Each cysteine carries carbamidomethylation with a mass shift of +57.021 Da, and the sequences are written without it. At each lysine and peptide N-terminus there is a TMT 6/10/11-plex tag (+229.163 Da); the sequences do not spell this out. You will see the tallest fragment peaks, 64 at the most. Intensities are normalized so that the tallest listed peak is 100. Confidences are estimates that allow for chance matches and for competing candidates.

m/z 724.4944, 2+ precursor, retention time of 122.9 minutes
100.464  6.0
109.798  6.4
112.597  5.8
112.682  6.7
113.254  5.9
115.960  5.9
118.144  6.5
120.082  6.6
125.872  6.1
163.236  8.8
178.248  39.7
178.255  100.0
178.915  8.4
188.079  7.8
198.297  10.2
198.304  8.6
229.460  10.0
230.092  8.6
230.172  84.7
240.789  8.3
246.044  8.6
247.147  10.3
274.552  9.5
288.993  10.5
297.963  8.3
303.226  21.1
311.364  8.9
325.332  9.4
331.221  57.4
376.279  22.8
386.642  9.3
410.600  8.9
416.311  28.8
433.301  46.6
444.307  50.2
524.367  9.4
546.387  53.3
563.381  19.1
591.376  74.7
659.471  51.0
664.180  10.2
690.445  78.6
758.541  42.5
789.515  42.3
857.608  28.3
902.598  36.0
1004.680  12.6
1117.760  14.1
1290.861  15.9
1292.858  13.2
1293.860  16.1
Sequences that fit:
1. TIFVVLLGK [99%]
Formula: C65[13C]8H124N12[15N]2O15
Monoisotopic mass: 1446.9580 Da
Error: +11.2 ppm
Intensity explained: 66%
Bonds covered: 8 of 8
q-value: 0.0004
From protein: Undecaprenyl-phosphate galactose phosphotransferase (Dhaf_4500, B8FWK3)
Neutral mass: 1446.974 Da
Residues the ladder does not order: none
Peak annotations: cleaved tag at 230.17, b4 at 690.45, b3 at 591.38, b1 at 331.22, y3 at 546.39, y4 at 659.47, b2 at 444.31, y2 at 433.30, y5 at 758.54, b5 at 789.52, b6 at 902.60, a2 at 416.31, y6 at 857.61, y1 at 376.28, a1 at 303.23, a3 at 563.38, y8 at 1117.76, y7 at 1004.68, int(FV) at 247.15, imm F at 120.08

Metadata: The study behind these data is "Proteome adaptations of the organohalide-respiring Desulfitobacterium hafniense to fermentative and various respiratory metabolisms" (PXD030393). The biological source of the sample is Desulfitobacterium hafniense DCB-2. Sample details: strain: DCB-2; material: cells; extract: OFF-Gel peptide fraction; fraction: 12. Digestion of the proteins employed trypsin. Mass spectrometer Orbitrap Fusion Lumos, fragmentation HCD.